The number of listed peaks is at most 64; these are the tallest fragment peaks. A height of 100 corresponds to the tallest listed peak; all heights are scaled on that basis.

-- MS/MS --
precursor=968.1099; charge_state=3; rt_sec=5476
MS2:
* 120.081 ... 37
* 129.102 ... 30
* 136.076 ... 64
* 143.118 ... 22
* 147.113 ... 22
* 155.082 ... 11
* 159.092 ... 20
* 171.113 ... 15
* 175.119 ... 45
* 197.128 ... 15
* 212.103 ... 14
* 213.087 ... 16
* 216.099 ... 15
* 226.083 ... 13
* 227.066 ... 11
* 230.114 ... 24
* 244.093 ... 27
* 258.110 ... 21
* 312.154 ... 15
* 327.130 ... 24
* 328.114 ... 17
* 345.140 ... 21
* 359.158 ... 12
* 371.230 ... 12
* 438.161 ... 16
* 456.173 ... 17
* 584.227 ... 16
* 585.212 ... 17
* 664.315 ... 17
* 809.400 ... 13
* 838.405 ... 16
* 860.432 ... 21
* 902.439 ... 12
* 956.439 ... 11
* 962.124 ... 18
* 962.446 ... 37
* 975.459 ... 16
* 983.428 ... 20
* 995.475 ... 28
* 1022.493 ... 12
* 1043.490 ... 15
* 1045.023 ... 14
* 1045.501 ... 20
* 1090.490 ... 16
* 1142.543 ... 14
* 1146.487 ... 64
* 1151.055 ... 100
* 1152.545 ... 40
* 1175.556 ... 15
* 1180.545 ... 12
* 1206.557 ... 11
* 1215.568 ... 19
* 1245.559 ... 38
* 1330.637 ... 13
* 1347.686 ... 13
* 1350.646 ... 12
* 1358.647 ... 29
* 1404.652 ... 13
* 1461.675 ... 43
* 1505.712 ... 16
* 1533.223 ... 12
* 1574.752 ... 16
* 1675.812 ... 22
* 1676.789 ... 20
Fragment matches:
175.119  y1
860.432  y6
975.459  y7
1090.490  y8
1404.652  y11
1461.675  y12
1574.752  y13
1675.812  y14
838.405  y14^2
902.439  y15^2
995.475  y16^2
1045.023  y17^2
1151.055  y19^2
1215.568  y20^2
244.093  b2
345.140  b3
1142.543  y19-NH3^2
1206.557  y20-H2O^2
226.083  b2-H2O
227.066  b2-NH3
327.130  b3-H2O
328.114  b3-NH3
456.173  b4-NH3
584.227  b5-H2O
585.212  b5-NH3
216.099  a2
962.124  precursor-H2O^3
962.446  precursor-NH3^3
143.118  internal-LG-CO
171.113  internal-LG
212.103  internal-TQ-H2O
213.087  internal-PD
230.114  internal-TQ
258.110  internal-QE
312.154  internal-PDV
359.158  internal-TQE
120.081  imm(F)
136.076  imm(Y)
159.092  imm(W)
Best match: QDTQEPDVWQTLGGEKDDFFIYDR
Match confidence: almost certain, 99%
Alternative assignments: none found
Modified residues: none | Chemical formula: C129H184N32O45 | Monoisotopic mass: 2901.3093 Da | Intensity explained: 64% | Bond coverage: 15 of 23

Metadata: Sample origin: Dicentrarchus labrax. Proteins were subjected to digestion with trypsin. The mass spectrometer used for acquisition was Orbitrap Exploris 480.